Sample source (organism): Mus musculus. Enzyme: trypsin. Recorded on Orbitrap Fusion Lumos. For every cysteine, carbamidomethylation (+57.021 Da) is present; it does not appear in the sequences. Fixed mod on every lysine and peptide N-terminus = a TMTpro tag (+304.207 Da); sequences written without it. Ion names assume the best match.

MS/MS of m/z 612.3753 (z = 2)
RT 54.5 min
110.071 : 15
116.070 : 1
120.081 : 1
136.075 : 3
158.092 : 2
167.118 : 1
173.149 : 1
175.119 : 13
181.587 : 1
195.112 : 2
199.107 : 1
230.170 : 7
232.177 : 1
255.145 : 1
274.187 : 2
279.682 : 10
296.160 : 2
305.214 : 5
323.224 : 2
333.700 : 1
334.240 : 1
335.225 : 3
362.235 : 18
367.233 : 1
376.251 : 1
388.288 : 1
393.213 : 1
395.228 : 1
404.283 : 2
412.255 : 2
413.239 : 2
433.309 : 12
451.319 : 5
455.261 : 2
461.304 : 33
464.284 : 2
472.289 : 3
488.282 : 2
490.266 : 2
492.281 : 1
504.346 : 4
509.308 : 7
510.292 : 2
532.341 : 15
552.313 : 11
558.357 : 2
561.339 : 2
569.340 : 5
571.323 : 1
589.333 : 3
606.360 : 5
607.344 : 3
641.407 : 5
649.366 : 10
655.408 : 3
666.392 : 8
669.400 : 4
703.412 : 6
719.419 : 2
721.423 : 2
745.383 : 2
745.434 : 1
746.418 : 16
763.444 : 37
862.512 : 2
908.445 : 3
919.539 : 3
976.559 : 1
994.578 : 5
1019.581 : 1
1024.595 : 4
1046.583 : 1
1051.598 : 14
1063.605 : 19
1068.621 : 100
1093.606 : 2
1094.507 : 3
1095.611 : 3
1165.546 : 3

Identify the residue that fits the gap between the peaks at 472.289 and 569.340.
A gap of 97.051 fits proline (P), residue mass 97.053.

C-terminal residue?
R, arginine.

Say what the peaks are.
y1 +R 175.119, y2 +V 274.187, y4 +PT 472.289, y5 +P 569.340, y6 +P 666.392, y6++ 333.700, y7 +P 763.444, y8 +V 862.512, b1 +G 362.235, b2 +V 461.304, b3 +P 558.357, b4 +P 655.408, y1-NH3 158.092, y4-NH3 455.261, y5-NH3 552.313, y6-NH3 649.366, y7-H2O 745.434, y7-NH3 746.418, a1 334.240, a2 433.309, internal PPT 296.160, internal PPPT 393.213, internal PPTV 395.228, internal PPPPT 490.266, internal PPPTV 492.281, internal PPPPTV 589.333, intact tag 305.214

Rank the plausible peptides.
1) GVPPPPTVR (prob. 99%)

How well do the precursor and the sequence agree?
Calc. m/z 612.3752, error +0.2 ppm.

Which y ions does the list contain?
y1, y2, y4, y5, y6, y7 and y8.